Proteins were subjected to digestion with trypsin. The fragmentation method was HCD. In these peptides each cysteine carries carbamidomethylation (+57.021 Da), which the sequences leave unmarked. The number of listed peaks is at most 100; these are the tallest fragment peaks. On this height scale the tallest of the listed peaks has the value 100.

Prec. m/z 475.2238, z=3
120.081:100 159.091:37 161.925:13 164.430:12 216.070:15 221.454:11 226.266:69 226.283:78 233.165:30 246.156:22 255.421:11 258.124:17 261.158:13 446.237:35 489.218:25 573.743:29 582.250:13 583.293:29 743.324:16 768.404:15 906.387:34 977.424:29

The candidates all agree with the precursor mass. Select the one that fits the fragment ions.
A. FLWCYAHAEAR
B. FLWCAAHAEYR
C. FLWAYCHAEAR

(C)
Per candidate, the matched b and y ions number 7 for A, 4 for B and 9 for C.

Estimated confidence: very strong
Annotation:
* 246.156 = y2 +AR
* 446.237 = y4 +AE
* 583.293 = y5 +H
* 743.324 = y6 +C
* 906.387 = y7 +Y
* 977.424 = y8 +A
* 489.218 = y8++
* 582.250 = y9++ +W
* 261.158 = b2 +FL
* 573.743 = y9-NH3++
* 233.165 = a2
* 258.124 = int(WA)
* 120.081 = imm(F)
* 159.091 = imm(W)